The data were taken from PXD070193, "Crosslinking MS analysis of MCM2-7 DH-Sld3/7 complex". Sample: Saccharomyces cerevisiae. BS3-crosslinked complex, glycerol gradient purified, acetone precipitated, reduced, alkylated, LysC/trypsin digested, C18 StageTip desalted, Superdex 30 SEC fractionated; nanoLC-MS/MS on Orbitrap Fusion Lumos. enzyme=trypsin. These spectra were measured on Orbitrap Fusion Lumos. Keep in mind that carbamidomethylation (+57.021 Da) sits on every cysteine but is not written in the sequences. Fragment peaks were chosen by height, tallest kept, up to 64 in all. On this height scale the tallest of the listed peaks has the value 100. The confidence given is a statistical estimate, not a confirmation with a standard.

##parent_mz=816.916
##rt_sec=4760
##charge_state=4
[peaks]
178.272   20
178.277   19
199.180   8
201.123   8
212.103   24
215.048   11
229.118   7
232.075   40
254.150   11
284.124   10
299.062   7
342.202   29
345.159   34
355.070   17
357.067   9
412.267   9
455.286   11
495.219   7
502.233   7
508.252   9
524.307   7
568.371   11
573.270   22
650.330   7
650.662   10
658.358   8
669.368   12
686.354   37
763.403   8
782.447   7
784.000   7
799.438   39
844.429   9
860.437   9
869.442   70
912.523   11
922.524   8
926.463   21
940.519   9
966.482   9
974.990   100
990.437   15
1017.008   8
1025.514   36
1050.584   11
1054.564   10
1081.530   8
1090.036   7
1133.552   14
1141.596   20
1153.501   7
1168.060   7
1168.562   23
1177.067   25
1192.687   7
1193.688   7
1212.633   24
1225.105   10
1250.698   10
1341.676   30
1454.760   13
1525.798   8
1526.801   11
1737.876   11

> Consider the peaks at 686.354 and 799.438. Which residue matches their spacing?
A residue mass of 113.084, that of leucine or isoleucine (L/I), matches the observed gap of 113.084.

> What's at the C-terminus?
Lysine (K)

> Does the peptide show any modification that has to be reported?
No, there is none to report.

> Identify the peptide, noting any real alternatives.
ACILDILLSSETPNPDAIEASNGTIQEHKK (almost certain)

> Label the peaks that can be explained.
ion	m/z
internal-LS	201.123
internal-PN	212.103
internal-LD	229.118
b2	232.075
internal-PDA	284.124
internal-ILD	342.202
b3	345.159
y3	412.267
internal-ILDI	455.286
internal-PNPDA	495.219
internal-CILD	502.233
internal-IQEH	508.252
b5	573.270
y18+++	650.330
y18+++ isotope	650.662
a6	658.358
y5	669.368
b6	686.354
y14++	763.403
y6	782.447
b7	799.438
y24+++	860.437
y16++	869.442
b8	912.523
y17++	926.463
y8	940.519
y18-NH3++	966.482
y18++	974.990
y19-NH3++	1017.008
y19++	1025.514
y9	1054.564
y20-NH3++	1081.530
y20++	1090.036
y21++	1133.552
y10	1141.596
y22-H2O++	1168.060
y22-NH3++	1168.562
y22++	1177.067
y11	1212.633
y23-NH3++	1225.105
y12	1341.676
y13	1454.760
y14	1525.798
y14 isotope	1526.801
y16	1737.876

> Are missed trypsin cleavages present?
missed=1; after K29.